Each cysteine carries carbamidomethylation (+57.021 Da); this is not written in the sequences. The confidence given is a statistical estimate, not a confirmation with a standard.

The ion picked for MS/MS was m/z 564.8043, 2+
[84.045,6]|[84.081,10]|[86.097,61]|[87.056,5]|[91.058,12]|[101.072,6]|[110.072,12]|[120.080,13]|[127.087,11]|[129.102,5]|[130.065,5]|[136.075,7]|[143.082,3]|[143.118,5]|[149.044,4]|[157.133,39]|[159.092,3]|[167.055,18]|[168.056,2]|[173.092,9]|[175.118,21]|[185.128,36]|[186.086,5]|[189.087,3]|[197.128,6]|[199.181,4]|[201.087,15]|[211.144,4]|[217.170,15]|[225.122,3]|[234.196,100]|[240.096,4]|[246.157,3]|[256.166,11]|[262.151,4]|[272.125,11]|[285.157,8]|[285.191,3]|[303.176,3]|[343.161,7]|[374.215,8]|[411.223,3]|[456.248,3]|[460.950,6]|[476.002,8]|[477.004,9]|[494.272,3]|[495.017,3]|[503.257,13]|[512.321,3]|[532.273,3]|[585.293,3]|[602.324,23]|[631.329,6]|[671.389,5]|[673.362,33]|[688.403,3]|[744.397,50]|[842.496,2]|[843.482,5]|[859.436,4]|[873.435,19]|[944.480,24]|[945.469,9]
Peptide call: (+43.01)-IVEAIEQQR [probable, 85%]
Precursor error: +0.5 ppm
Explained intensity: 31%
Bond coverage: 5 of 8
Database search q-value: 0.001
Source protein: 2,3-bisphosphoglycerate-independent phosphoglycerate mutase (gpmI, Q9HU53)
Neutral mass: 1127.594 Da
Stretches of unproven order: I1-V2, I5-Q7
Peak assignments: imm L/I 86.10, y6 744.40, y5 673.36, y1 175.12, y7 873.44, b2 256.17, y4-NH3++ 272.13, imm E-H2O 84.05, imm Q 101.07, a1 129.10, y2 303.18, b4 456.25

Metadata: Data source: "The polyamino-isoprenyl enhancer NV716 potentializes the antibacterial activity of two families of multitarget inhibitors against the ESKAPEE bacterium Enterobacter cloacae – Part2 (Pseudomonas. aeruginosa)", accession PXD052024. Taxonomy: Pseudomonas aeruginosa BWHPSA046. The digesting enzyme was trypsin. Acquisition instrument: Q Exactive Plus. Where isotope peaks gave a fragment's charge, it was converted to its singly charged m/z.